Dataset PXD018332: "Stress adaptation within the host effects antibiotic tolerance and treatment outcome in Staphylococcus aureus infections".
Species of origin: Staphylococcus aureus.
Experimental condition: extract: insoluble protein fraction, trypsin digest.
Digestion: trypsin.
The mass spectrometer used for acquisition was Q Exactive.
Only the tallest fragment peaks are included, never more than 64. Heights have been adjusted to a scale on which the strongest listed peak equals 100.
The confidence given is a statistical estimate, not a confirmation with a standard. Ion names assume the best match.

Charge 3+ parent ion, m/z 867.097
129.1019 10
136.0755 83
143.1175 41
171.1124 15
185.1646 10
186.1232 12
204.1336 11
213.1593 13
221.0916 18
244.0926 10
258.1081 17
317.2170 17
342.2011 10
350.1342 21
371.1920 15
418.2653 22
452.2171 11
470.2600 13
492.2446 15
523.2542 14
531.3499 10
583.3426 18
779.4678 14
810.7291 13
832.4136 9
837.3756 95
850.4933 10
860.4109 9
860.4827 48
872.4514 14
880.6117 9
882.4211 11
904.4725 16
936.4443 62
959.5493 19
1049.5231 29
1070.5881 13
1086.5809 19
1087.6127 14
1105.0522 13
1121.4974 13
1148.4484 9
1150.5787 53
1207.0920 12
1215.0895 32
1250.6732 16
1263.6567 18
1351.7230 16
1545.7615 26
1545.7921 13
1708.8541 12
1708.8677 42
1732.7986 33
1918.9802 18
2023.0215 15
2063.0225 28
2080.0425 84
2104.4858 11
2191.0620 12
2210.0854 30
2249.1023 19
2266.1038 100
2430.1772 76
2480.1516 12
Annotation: 2266.1038 y21; 2080.0425 y19; 136.0755 Imm-Y; 860.4827 y8; 1708.8677 y15; 143.1175 a2; 1215.0895 y22^2; 2063.0225 y19-17; 418.2653 y4; 350.1342 internal YGE; 959.5493 y9; 2249.1023 y21-17; 1918.9802 y17-17; 221.0916 internal YG; 317.2170 y3; 1250.6732 y11; 1351.7230 y12; 904.4725 y16^2; 171.1124 b2; 2023.0215 y18; 492.2446 internal TYQV; 1087.6127 y10; 1070.5881 y10-17; 1105.0522 y20^2; 1545.7921 y14; 2191.0620 y20-18; 186.1232 y2-18; 204.1336 y2; 129.1019 y1-18; 531.3499 y5; 244.0926 internal GEG
Shortlist:
  GIYGEGSQVYGHTYQVSNQLTLGK (almost certain)
Modifications: none
Bond coverage: 17 of 23
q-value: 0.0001
Organism: Staphylococcus aureus
Stretches of unproven order: G1-I2, S7-Q8, G11-H12, S17-Q19, G23-K24